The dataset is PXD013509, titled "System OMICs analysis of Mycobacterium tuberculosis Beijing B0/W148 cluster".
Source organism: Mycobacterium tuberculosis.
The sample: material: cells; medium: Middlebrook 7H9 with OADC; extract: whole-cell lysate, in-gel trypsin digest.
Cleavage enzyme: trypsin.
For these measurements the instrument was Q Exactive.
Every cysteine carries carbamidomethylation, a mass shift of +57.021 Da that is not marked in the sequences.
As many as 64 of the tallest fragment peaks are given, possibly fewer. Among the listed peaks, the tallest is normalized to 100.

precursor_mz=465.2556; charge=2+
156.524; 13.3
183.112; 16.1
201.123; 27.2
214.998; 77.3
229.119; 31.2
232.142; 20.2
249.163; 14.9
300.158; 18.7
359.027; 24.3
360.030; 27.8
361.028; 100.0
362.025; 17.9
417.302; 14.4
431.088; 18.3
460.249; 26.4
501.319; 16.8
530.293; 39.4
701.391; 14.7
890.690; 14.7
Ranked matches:
1) VEQIVEGR - 0.90
PTMs: none
Bonds covered: 3 of 7
Protein match: Oxygen sensor histidine kinase response regulator DevS/DosS (devS, P9WGK3)
Precursor neutral mass: 928.497 Da
Residues whose order the peaks leave open: V1-E2, Q3-I4, V5-E6, G7-R8
Ion assignments: a_2 = 201.123, b_2 = 229.119, y_2 = 232.142, y_4 = 460.249, y_6 = 701.391